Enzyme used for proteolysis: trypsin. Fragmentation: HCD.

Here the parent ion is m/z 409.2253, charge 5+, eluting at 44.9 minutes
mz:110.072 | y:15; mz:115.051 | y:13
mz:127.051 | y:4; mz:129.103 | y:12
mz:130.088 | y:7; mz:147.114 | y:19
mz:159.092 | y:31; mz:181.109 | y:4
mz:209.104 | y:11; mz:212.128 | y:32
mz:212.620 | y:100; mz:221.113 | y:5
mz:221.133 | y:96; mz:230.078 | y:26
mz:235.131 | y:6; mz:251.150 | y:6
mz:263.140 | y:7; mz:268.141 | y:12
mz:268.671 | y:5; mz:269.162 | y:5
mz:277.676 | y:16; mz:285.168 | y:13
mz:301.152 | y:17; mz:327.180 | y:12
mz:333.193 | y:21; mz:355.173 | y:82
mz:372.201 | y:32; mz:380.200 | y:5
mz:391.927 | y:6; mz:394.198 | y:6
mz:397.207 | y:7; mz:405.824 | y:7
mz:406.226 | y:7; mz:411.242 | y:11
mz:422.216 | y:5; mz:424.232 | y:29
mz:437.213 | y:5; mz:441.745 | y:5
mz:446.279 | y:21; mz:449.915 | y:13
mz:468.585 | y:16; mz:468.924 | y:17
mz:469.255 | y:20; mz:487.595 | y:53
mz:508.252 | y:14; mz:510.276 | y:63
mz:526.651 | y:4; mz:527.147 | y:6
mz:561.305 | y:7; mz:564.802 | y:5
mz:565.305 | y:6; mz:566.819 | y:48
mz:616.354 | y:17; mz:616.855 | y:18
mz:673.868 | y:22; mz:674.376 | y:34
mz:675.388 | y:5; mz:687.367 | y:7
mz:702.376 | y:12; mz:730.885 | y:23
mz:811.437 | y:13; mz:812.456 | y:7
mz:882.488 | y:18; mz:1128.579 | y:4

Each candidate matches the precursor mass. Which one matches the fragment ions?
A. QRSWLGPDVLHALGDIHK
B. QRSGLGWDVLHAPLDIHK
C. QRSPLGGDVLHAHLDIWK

QRSPLGGDVLHAHLDIWK, candidate C.

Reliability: 0.99
Ions assigned:
110.072 imm(H)
115.051 int GG
129.103 y(1)-H2O
130.088 y(1)-NH3
147.114 y(1)
159.092 imm(W)
181.109 int HA-CO
209.104 int HA
230.078 int GGD
235.131 b(4)++
251.150 int LH
268.141 b(2)-NH3
285.168 b(2)
333.193 y(2)
355.173 b(3)-NH3
372.201 b(3)
397.207 b(8)-H2O++
405.824 p-NH3^5
406.226 y(6)++
411.242 y(10)+++
437.213 int AHLD
441.745 y(7)++
446.279 y(3)
468.585 y(12)+++
468.924 y(12)+++ isotope
469.255 b(4)
487.595 y(13)+++
510.276 y(8)++
561.305 y(4)
565.305 b(5)-NH3
566.819 y(9)++
616.354 y(10)++
616.855 y(10)++ isotope
673.868 y(11)++
702.376 y(12)++
730.885 y(13)++
882.488 y(7)